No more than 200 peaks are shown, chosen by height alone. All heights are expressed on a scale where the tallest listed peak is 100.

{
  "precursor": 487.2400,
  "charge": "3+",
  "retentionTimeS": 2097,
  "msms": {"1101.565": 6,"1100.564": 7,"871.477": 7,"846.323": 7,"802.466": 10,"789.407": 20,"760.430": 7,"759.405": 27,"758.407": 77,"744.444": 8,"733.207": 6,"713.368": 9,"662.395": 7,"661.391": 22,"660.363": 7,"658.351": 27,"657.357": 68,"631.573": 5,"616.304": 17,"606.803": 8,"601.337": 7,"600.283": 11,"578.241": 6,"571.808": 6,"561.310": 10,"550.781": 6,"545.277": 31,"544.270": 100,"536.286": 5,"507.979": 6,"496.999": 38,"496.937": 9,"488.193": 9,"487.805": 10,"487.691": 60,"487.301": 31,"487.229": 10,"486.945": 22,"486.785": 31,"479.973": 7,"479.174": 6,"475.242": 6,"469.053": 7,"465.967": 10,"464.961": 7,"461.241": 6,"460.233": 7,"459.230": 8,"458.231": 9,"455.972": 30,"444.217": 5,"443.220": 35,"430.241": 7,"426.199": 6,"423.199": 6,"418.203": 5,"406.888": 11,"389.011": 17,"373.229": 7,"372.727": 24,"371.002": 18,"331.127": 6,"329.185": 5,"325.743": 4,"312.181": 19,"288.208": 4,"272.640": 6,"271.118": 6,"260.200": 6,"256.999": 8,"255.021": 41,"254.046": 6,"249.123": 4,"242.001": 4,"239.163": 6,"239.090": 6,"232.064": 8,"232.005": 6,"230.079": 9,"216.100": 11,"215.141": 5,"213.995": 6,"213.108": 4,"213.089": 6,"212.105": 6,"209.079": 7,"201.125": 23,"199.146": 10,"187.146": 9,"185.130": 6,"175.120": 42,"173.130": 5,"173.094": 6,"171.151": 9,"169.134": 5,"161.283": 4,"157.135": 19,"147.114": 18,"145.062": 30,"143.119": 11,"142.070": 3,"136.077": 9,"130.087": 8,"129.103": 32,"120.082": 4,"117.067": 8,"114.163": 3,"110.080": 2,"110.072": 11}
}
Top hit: SGSQDNLTITMHR
Probability correct: 0.99
Calculated monoisotopic mass: 1458.6885 Da
Error: +6.6 ppm
Backbone bonds with an ion: 10 of 12
Source protein: T-cell antigen CD7 (CD7, P09564)
Residues: 91-103
Stretches of unproven order: S3-Q4, D5-N6
Fragment annotation:
544.270 → y4
758.407 → y6
657.357 → y5
175.120 → y1
443.220 → y3
545.277 → y4 13C
145.062 → b2
759.405 → y6 13C
312.181 → y2
110.072 → Imm-H
458.231 → y12(3+)
117.067 → a2
1100.564 → y9
871.477 → y7
331.127 → int SQD
426.199 → y3-17
550.781 → y9(2+)
1101.565 → y9 13C
272.640 → y4(2+)
329.185 → y5(2+)

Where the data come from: The sample is from Homo sapiens. How were the ions fragmented? By HCD.